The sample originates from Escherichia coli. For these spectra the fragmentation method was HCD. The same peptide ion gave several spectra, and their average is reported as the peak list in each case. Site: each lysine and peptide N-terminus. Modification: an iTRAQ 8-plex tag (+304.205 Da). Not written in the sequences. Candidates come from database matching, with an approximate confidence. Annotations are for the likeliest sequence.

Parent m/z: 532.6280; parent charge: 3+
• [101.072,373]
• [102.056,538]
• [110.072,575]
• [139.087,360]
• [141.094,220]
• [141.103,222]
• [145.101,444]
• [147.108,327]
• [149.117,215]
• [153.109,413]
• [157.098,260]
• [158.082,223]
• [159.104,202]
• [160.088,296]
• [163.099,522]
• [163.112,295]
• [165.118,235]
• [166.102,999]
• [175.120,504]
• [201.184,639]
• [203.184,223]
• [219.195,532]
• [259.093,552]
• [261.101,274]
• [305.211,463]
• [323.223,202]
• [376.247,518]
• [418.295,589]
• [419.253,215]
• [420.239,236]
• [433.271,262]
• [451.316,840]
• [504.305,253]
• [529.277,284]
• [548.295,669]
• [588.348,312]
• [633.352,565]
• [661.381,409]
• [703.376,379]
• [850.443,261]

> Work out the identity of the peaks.
ion	m/z
y1	175.120
y5	588.348
y6	703.376
y7	850.443
b1	376.247
b2	504.305
b3	633.352
imm Q	101.072
imm E	102.056
cleaved tag	305.211

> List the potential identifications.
{"AQELFDVSQVR": 0.99}

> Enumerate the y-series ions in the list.
y1, y5, y6 and y7.

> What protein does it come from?
NAD(P)H dehydrogenase (quinone) (wrbA, P0A8G6), residues 145 to 155.